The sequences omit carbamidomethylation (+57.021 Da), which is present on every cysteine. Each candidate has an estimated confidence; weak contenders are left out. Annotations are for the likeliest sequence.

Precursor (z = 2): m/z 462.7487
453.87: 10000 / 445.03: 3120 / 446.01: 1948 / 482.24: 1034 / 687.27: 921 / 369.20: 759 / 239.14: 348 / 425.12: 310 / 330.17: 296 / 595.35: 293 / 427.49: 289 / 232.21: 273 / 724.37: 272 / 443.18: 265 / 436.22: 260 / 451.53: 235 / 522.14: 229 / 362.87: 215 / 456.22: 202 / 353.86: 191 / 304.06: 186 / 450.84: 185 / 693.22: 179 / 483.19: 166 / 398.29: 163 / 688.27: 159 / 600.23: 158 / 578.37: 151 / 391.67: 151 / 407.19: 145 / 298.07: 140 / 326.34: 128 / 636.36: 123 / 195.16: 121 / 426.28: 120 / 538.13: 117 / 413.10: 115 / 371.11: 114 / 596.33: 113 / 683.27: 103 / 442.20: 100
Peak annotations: 232.21 is y2 +GR; 369.20 is y3 +H; 482.24 is y4 +I; 595.35 is y5 +I; 724.37 is y6 +E; 362.87 is y6 2+; 330.17 is b3 +EAE; 443.18 is b4 +I; 425.12 is b4-H2O; 453.87 is p-H2O 2+; 426.28 is b4-H2O iso1; 483.19 is y4 iso1; 596.33 is y5 iso1
Interpretation: EAEIIHGR
Confidence: 99%
Modified residues: none | Formula: C39H65N13O13 | Precursor mass error: +0.4 ppm | Share of listed intensity explained: 58% | Bonds covered: 5 of 7 | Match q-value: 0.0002 | Precursor neutral mass: 923.483 Da

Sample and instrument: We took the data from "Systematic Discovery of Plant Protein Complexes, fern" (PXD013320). Source organism: Ceratopteris richardii. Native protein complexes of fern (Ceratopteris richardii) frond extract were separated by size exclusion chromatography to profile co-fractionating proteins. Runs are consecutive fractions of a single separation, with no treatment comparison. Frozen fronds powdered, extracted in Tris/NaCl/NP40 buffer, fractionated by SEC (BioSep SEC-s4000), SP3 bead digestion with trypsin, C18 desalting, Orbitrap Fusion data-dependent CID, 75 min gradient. The enzyme used for digestion was trypsin. Spectrometer: Orbitrap Fusion. Fragments were measured at unit resolution, so match them within 0.5 m/z.